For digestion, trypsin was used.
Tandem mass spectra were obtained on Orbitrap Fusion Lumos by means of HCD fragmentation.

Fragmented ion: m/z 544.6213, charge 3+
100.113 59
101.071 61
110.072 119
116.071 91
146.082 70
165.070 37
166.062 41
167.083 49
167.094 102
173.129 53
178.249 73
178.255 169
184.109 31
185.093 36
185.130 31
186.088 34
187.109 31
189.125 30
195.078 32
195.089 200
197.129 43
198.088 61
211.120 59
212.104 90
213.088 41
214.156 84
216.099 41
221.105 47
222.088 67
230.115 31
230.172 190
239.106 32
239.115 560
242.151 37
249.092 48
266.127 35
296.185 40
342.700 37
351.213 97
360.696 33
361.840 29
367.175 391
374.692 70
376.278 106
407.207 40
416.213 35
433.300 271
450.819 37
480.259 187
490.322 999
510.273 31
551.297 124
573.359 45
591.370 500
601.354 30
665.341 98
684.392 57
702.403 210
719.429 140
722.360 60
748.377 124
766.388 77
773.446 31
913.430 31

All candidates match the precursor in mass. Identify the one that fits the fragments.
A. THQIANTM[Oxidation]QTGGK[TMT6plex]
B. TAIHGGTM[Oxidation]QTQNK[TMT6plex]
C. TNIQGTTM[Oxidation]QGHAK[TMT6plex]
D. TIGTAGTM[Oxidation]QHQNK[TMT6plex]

A fits best. b and y ions matched: 13 for A, 5 for B, 2 for C and 2 for D.

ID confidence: confident
Fragment assignments: y3 = 490.322 | b2 = 239.115 | y4 = 591.370 | b3 = 367.175 | y2 = 433.300 | y5-NH3 = 702.403 | whole tag = 230.172 | b4 = 480.259 | y5 = 719.429 | b5 = 551.297 | b7-H2O = 748.377 | immonium H = 110.072 | y1 = 376.278 | b6 = 665.341 | y5-H2O++ = 351.213 | QT-H2O internal = 212.104 | QI-CO internal = 214.156 | b7 = 766.388 | b7-H2O++ = 374.692 | immonium Q = 101.071 | NT-H2O internal = 198.088 | a2 = 211.120 | TM[Oxidation] internal = 249.092 | b2-H2O = 221.105 | y4-H2O = 573.359 | NT internal = 216.099 | y4++ = 296.185 | QI internal = 242.151 | HQ internal = 266.127 | AN internal = 186.088 | b8 = 913.430 | IA internal = 185.130 | QT internal = 230.115